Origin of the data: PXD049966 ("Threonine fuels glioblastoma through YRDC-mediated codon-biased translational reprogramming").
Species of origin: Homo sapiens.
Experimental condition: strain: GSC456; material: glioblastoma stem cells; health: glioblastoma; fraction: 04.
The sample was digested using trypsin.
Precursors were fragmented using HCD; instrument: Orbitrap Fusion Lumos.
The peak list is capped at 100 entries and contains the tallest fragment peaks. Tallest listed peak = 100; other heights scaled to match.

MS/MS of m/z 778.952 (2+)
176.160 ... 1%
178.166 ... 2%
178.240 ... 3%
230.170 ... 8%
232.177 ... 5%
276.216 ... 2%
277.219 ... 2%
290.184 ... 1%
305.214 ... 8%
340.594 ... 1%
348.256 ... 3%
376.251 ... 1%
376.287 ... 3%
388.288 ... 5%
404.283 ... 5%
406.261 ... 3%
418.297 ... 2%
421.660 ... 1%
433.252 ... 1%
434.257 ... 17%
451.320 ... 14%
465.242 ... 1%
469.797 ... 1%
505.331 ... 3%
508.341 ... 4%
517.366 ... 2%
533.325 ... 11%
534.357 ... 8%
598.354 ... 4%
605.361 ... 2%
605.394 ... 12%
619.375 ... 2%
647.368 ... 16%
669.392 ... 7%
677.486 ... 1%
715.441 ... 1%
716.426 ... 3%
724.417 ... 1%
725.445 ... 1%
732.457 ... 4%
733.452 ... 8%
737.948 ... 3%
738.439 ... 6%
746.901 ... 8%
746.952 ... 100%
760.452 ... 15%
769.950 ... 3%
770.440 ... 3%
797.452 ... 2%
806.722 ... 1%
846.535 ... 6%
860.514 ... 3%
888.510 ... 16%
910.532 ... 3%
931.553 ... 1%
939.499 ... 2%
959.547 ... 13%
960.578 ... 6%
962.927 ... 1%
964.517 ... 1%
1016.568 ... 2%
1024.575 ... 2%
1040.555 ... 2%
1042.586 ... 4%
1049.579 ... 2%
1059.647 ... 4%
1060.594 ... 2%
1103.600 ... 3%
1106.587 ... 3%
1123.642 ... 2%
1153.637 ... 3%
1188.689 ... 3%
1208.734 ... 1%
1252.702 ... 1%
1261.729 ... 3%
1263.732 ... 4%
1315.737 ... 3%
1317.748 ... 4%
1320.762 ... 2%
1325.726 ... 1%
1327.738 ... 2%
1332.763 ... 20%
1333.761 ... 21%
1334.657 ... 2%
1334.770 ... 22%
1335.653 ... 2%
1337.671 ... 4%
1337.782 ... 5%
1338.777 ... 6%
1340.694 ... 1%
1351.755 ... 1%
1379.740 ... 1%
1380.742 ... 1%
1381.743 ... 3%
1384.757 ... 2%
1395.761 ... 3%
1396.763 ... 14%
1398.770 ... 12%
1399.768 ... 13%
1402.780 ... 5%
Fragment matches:
305.21	intact tag
406.26	a1
434.26	b1
451.32	y1
505.33	a2
533.33	b2
534.36	y2-CH4SO
598.35	y2
605.39	y3-CH4SO
619.38	a3
647.37	b3
669.39	y3
732.46	a4
733.45	y4-CH4SO
746.95	precursor-CH4SO²⁺
760.45	b4
769.95	precursor-H2O²⁺
770.44	precursor-NH3²⁺
797.45	y4
846.54	y5-CH4SO
860.51	a5
888.51	b5
910.53	y5
931.55	a6
959.55	b6
960.58	y6-CH4SO
1024.58	y6
1042.59	b7-CH4SO
1059.65	y7-CH4SO
1106.59	b7
1123.64	y7
Proposed sequence: [TMTpro]-EVNLQAM[Oxidation]K[TMTpro]
Reliability: 0.99
Calculated monoisotopic mass: 1555.8889 Da | Explained intensity: 53% | Backbone bonds with an ion: 7 of 7 | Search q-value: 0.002 | Protein match: Myosin-9 (MYH9, P35579) | Protein positions: 1559-1566 | Protein's organism: Homo sapiens | Measured neutral mass: 1555.889 Da